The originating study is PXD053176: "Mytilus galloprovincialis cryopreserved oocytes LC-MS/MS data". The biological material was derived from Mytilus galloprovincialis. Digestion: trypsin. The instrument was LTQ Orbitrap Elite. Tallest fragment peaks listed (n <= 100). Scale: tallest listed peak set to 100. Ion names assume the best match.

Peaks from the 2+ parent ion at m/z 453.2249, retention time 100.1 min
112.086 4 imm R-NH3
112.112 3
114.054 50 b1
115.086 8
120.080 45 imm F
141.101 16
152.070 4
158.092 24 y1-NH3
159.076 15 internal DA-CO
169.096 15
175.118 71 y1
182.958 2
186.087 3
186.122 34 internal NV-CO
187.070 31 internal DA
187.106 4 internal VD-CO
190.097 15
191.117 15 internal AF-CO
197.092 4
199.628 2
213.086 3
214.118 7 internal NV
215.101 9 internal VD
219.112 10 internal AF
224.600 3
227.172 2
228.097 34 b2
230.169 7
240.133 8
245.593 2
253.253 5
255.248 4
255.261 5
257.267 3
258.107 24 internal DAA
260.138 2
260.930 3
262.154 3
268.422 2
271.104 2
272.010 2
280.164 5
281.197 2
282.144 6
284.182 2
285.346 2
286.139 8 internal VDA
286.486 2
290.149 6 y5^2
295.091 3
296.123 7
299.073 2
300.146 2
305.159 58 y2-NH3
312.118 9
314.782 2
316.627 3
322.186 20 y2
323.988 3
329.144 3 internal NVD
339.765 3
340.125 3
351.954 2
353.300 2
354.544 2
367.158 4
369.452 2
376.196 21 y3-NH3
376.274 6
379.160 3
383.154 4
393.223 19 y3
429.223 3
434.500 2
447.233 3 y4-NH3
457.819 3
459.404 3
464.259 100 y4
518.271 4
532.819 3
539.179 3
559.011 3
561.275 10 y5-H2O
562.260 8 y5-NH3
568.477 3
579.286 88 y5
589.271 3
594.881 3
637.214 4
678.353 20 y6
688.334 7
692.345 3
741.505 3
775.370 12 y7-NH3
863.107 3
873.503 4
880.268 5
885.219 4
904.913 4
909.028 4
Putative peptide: (ac)-ANVDAAFR (firm, 99%)
Mods: acetylation on the N-terminus
Chemical formula: C39H60N12O13
Theoretical neutral mass: 904.4403 Da
Mass error: -5.6 ppm
Bonds covered: 7 of 7
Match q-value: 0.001
Taxon: Mytilus galloprovincialis